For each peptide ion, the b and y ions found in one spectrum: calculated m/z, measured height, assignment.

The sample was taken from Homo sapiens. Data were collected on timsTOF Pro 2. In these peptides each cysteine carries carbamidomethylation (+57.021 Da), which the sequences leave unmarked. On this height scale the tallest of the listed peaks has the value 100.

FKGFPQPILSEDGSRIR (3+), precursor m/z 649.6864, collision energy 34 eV
276.17 61 b2
294.68 26 y5++
333.19 35 b3
352.20 45 y6++
416.72 28 y7++
444.30 12 y3
460.23 33 y8++
577.31 51 b5
588.36 15 y5
621.84 99 y11++
622.84 71 b11++
685.87 57 y12++
705.37 62 b6
734.40 100 y13++
836.44 48 y15++
900.49 90 y16++
915.51 11 b8
919.46 53 y8
1145.63 30 y10
1370.74 17 y12

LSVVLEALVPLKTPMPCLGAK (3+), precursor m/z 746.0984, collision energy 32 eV
300.19 18 b3
388.69 51 y7++
399.26 100 b4
437.22 31 y8++
487.74 7 y9++
512.34 44 b5
551.79 32 y10++
641.39 7 b6
645.34 27 y6
656.86 61 y12++
682.43 44 b13++
706.39 19 y13++
712.42 8 b7
762.94 25 y14++
798.45 34 y15++
862.98 28 y16++
873.43 20 y8
919.52 34 y17++
969.05 34 y18++
974.48 8 y9
1018.59 17 y19++
1062.10 15 y20++
1312.71 18 y12

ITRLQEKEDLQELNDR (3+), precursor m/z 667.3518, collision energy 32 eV
371.24 34 b3
387.69 44 y6++
404.19 10 y3
484.32 58 b4
499.79 92 b8++
517.27 100 y4
557.30 58 b9++
612.38 75 b5
613.84 22 b10++
630.31 57 y10++
646.32 85 y5
677.87 10 b11++
741.43 50 b6
742.39 36 b12++
758.87 11 y12++
774.37 42 y6
869.52 11 b7
887.46 23 y7
913.47 41 b15++
943.98 46 y15++
998.56 10 b8
1002.49 12 y8
1113.59 43 b9
1131.53 24 y9

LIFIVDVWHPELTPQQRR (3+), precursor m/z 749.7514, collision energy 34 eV
374.24 57 b3
487.33 13 b4
562.81 48 y9++
631.34 31 y10++
675.37 41 b11++
684.39 15 y5
724.38 100 y11++
773.92 16 y12++
831.43 72 y13++
880.96 97 y14++
937.51 52 y15++
1011.04 80 y16++